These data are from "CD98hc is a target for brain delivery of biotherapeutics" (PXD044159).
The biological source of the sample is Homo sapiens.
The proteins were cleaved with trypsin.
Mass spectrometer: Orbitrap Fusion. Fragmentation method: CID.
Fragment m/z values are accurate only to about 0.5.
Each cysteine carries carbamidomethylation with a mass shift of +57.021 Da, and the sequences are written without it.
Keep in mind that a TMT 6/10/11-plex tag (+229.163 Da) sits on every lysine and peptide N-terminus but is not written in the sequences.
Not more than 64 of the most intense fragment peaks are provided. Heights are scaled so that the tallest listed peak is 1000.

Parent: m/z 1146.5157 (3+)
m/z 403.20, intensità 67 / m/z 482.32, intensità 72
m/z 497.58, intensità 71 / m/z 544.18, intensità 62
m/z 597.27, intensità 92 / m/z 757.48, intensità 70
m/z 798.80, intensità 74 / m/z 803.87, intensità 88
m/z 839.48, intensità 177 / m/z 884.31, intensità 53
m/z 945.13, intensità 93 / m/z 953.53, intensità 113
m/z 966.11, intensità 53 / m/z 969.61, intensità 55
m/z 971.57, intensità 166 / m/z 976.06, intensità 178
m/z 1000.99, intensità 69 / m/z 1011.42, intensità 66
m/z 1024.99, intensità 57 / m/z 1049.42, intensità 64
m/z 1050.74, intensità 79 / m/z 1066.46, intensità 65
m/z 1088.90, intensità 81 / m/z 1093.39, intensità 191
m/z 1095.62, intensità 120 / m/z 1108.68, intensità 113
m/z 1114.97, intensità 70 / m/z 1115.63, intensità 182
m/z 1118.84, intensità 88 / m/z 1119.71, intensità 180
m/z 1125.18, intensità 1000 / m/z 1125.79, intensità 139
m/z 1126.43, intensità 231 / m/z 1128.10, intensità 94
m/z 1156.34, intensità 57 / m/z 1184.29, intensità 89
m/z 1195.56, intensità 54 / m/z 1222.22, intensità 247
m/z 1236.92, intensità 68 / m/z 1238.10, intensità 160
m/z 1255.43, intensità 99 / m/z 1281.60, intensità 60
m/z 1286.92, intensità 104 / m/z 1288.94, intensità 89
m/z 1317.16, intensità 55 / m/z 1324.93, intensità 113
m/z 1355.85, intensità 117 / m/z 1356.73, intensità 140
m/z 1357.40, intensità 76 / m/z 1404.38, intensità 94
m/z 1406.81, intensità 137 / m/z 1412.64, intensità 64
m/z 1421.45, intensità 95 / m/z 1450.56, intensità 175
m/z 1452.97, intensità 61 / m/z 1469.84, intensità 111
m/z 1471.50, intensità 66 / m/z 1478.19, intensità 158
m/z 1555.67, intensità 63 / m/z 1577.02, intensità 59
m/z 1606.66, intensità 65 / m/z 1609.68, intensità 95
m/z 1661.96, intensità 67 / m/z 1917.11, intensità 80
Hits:
* VGQSM(ox)NMGSDFDVFAHITNNTAEEYVCR, 60%
* VGQSMNM(ox)GSDFDVFAHITNNTAEEYVCR, 30%
The site of the modification is ambiguous.
Protein: Protein-glutamine gamma-glutamyltransferase 2 (TGM2, P21980)
Position in protein: 479-506
Species: Homo sapiens
Fragment annotation under the best match: y4 (597.27) | y13++ (803.87) | y14++ (839.48) | y16-H2O++ (953.53) | b8 (1050.74) | y18++ (1093.39) | b9-H2O (1119.71) | y10 (1255.43) | y22++ (1288.94) | y11 (1356.73) | b24++ (1421.45) | y12 (1469.84) | y13 (1606.66)